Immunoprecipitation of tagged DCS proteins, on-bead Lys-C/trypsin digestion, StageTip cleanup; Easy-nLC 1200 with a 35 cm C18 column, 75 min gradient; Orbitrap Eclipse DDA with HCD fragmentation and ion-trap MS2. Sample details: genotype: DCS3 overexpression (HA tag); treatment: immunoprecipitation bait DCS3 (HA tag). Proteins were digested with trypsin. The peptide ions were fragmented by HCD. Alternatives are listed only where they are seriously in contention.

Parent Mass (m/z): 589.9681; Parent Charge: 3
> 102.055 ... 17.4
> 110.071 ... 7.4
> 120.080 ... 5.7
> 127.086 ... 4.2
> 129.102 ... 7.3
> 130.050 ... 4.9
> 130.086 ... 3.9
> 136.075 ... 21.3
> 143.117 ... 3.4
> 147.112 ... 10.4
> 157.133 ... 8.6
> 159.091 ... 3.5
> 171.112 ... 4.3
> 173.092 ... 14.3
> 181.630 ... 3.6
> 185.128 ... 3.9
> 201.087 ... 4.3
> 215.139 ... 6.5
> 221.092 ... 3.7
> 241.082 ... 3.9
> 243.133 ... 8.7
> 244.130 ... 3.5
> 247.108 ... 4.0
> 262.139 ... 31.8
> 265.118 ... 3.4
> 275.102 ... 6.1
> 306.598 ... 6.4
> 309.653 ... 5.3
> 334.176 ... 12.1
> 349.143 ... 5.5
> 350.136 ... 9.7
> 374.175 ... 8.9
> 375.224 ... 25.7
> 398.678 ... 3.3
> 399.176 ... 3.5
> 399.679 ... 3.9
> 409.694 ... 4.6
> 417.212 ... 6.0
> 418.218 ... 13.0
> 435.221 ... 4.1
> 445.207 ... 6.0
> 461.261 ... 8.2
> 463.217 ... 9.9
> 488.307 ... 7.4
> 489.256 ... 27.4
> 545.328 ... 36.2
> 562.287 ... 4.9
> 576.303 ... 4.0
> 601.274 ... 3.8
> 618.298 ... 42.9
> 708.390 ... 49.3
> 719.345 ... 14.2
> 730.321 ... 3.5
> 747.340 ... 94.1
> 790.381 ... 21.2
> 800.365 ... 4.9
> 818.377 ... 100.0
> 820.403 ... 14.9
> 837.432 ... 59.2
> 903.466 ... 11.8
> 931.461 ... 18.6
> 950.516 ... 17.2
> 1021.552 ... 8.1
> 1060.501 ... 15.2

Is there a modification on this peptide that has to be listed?
Modifications to report: none.

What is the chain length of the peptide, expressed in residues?
15 residues long.

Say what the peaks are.
147.112 y1 +K
262.139 y2 +D
375.224 y3 +I
488.307 y4 +L
545.328 y5 +G
708.390 y6 +Y
837.432 y7 +E
950.516 y8 +I
1021.552 y9 +A
418.218 b3 +RFN
489.256 b4 +A
618.298 b5 +E
309.653 b5++
747.340 b6 +E
374.175 b6++
818.377 b7 +A
409.694 b7++
931.461 b8 +I
1060.501 b9 +E
129.102 y1-H2O
130.086 y1-NH3
244.130 y2-H2O
820.403 y7-NH3
601.274 b5-NH3
730.321 b6-NH3
800.365 b7-H2O
461.261 a4
719.345 a6
790.381 a7
903.466 a8
143.117 GL-CO internal
157.133 AI-CO internal
171.112 GL internal
173.092 AE-CO internal
185.128 AI internal
201.087 AE internal
215.139 IE-CO internal
221.092 YG internal
243.133 IE internal
334.176 YGL internal
350.136 EYG internal
463.217 IEYG internal
102.055 E immonium
120.080 F immonium
136.075 Y immonium

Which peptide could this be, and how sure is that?
RFNAEEAIEYGLIDK [99%]

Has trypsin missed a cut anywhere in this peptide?
The peptide has 1, after R1.

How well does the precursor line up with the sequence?
Theoretical m/z = 589.9686, thus error = -0.8 ppm.

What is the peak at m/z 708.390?
Ion: y6. m/z: 708.390. Corresponds to the last 6 residues (YGLIDK), charge 1+.

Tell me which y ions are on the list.
y1, y2, y3, y4, y5, y6, y7, y8 and y9.